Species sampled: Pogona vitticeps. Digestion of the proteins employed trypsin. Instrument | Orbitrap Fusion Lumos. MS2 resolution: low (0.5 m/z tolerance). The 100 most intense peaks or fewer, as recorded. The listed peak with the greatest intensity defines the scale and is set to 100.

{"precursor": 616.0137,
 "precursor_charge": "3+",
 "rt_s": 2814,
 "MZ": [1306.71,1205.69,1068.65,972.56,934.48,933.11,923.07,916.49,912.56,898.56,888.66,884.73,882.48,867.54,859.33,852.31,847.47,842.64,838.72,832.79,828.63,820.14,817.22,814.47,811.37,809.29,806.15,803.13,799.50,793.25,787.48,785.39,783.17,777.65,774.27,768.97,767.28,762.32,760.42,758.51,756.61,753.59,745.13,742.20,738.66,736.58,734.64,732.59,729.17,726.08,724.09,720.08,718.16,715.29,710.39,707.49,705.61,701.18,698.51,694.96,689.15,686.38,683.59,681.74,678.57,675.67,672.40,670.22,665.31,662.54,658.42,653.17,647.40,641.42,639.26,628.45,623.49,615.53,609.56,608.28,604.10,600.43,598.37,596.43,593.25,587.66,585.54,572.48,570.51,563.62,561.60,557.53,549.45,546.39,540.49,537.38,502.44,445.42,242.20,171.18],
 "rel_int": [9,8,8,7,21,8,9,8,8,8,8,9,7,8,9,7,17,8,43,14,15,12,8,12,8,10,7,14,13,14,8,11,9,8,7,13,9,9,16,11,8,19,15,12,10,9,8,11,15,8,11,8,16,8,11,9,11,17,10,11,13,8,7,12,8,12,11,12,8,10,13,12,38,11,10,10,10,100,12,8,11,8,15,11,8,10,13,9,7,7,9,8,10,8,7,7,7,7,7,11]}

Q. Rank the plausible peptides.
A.
1. AVAVAKTGTISSISDLQGK | 99%

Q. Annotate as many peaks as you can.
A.
838.72,y17++
647.40,y6
934.48,y9
753.59,y15++
701.18,b15++
847.47,y8
760.42,y7
718.16,y14++
803.13,y16++
799.50,b9
641.42,b7
171.18,b2
698.51,b8
1306.71,y13
912.56,b10
1205.69,y12
1068.65,b12-H2O
600.43,b13++
242.20,b3
445.42,y4